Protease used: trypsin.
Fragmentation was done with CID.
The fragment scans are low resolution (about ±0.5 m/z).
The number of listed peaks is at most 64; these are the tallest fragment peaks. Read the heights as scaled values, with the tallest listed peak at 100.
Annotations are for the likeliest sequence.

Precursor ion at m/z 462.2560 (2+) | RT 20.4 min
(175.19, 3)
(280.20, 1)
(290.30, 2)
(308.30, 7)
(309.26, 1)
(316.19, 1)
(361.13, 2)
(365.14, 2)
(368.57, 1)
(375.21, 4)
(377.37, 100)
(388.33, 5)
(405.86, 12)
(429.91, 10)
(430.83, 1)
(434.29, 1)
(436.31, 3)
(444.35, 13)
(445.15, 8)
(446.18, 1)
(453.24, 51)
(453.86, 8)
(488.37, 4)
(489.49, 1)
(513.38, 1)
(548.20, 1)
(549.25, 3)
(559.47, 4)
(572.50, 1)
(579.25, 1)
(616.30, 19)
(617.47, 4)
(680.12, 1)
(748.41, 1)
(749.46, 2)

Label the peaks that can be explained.
175.19 -> y1, 375.21 -> y3, 488.37 -> y4, 559.47 -> y5, 616.30 -> y6, 377.37 -> y7 2+, 405.86 -> y8 2+, 308.30 -> b3, 365.14 -> b4, 436.31 -> b5, 549.25 -> b6, 749.46 -> b8, 290.30 -> b3-H2O, 453.24 -> precursor-H2O 2+, 489.49 -> y4 isotope, 617.47 -> y6 isotope

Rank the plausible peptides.
IGHGALAER
P(correct): 0.99